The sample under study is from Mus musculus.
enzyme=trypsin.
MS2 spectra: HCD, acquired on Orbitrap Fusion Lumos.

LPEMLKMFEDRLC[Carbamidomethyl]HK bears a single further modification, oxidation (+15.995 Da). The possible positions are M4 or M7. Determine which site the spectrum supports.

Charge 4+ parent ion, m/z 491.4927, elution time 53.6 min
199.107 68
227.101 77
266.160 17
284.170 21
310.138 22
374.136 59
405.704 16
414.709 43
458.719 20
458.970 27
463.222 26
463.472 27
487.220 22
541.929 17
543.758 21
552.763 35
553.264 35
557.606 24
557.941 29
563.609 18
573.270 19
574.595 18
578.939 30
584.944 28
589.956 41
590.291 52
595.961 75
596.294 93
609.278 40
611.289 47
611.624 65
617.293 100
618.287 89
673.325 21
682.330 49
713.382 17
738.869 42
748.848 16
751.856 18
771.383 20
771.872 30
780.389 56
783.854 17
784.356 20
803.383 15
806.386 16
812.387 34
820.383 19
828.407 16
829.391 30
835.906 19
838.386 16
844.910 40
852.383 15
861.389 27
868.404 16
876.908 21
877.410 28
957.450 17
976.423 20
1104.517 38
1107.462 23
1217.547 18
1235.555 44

With the modification at M4, the peptide reads LPEM[Oxidation]LKMFEDRLC[Carbamidomethyl]HK. The modification must be on M4, not on M7, to fit y9++ at 618.287, y10++ at 682.330 and y9 at 1235.555.

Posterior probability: 0.99
Annotation: {"266.160": "y2-H2O", "284.170": "y2", "374.136": "int. PEM[Oxidation]", "405.704": "y6-H2O++", "414.709": "y6++", "463.222": "y14++++", "463.472": "y14++++ isotope", "487.220": "b4", "541.929": "y12+++", "543.758": "y8-H2O++", "552.763": "y8++", "553.264": "y8++ isotope", "584.944": "y13+++", "609.278": "y9-H2O++", "617.293": "y14+++", "618.287": "y9++", "673.325": "y10-H2O++", "682.330": "y10++", "713.382": "y5", "738.869": "y11++", "780.389": "y12-CH4SO++", "803.383": "y12-H2O++", "812.387": "y12++", "828.407": "y6", "844.910": "y13-CH4SO++", "868.404": "y13-NH3++", "876.908": "y13++", "877.410": "y13++ isotope", "957.450": "y7", "1104.517": "y8", "1217.547": "y9-H2O", "1235.555": "y9"}